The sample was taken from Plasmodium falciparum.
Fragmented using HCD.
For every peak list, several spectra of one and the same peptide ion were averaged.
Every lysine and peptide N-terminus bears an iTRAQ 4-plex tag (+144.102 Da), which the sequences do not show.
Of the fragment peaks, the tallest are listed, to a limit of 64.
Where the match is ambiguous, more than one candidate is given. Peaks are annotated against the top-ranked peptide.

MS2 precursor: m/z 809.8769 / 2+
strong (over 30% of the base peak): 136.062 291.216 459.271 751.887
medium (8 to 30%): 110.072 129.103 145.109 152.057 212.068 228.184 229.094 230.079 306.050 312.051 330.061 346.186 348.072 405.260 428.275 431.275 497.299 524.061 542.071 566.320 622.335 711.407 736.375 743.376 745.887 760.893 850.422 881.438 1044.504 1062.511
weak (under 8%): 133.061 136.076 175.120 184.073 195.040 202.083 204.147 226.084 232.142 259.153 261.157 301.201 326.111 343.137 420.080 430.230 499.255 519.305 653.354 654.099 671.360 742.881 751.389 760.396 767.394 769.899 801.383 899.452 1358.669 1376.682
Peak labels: y1+ +K 291.216; y2+ +H 428.275; b1+ +S 232.142; b2+ +N 346.186; b3+ +I 459.271; b4+ +Y 622.335; b5+ +N 736.375; b6+ +N 850.422; y3-H3PO4+ 497.299; y5-H3PO4+ 671.360; y7-H3PO4+ 899.452; y8-H3PO4+ 1062.511; a1+ 204.147; a3+ 431.275; p-H3PO4++ 760.893; Imm-H 110.072; Imm-Y 136.076; intact tag 145.109
Proposed peptide: SNIYNNSSS(ph)HK [low]; alternatively SNIYNNSS(ph)SHK [very low]; alternatively SNIYNNS(ph)SSHK [very low]
These differ only in where the modification sits.